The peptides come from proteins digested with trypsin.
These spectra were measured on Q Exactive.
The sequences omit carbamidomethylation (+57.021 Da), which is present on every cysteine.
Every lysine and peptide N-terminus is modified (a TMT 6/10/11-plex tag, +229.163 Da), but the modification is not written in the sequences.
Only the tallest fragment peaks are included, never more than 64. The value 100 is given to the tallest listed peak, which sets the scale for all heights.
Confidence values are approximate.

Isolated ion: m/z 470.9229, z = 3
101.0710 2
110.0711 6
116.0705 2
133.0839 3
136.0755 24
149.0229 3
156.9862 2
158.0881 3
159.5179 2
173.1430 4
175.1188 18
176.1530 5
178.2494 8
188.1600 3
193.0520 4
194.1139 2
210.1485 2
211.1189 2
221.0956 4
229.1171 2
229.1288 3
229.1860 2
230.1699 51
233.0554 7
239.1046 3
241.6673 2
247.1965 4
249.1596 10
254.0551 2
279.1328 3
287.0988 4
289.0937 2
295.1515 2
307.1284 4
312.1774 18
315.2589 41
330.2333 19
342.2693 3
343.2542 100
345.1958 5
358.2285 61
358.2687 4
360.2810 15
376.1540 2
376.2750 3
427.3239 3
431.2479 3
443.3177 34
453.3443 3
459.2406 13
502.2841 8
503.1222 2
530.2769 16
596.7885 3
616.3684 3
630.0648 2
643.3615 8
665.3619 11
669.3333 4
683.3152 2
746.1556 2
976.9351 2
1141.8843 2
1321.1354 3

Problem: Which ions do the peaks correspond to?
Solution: 175.1188: y1, 312.1774: y2, 669.3333: y5, 345.1958: b1, 459.2406: b2, 530.2769: b3, 643.3615: b4, 295.1515: y2-NH3, 431.2479: a2, 502.2841: a3, 110.0711: immonium H, 230.1699: whole tag

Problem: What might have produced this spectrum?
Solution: DNALVELDHR
Posterior probability: 0.99

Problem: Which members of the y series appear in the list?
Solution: y1, y2 and y5.

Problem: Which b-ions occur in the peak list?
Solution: b1, b2, b3 and b4.

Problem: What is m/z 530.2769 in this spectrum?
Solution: The identity of the m/z 530.2769 peak is b3: the first 3 residues (DNA), charge 1+.

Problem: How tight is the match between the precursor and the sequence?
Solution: Calculated m/z 470.9228 implies an error of +0.2 ppm.